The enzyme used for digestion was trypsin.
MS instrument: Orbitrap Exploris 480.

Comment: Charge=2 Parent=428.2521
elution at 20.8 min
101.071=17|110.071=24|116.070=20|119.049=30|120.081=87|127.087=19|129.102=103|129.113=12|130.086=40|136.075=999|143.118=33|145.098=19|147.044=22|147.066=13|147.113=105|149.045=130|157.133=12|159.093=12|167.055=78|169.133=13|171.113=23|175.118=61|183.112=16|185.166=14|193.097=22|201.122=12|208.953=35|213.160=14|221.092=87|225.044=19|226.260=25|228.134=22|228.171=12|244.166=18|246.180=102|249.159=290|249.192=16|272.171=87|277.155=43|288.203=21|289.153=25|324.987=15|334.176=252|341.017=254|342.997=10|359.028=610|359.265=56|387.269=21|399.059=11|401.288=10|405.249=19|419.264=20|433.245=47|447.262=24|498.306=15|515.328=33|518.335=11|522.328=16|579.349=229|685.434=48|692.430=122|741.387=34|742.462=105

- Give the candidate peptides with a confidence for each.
  YLGYLKV 0.95

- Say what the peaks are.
  136.075 (imm Y) | 143.118 (internal LG-CO) | 171.113 (internal LG) | 193.097 (internal GY-CO) | 221.092 (internal GY) | 228.171 (y2-H2O) | 246.180 (y2) | 249.159 (a2) | 277.155 (b2) | 334.176 (b3) | 359.265 (y3) | 405.249 (internal YLK) | 447.262 (internal LGYL) | 522.328 (y4) | 579.349 (y5) | 692.430 (y6)

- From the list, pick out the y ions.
  y2, y3, y4, y5 and y6.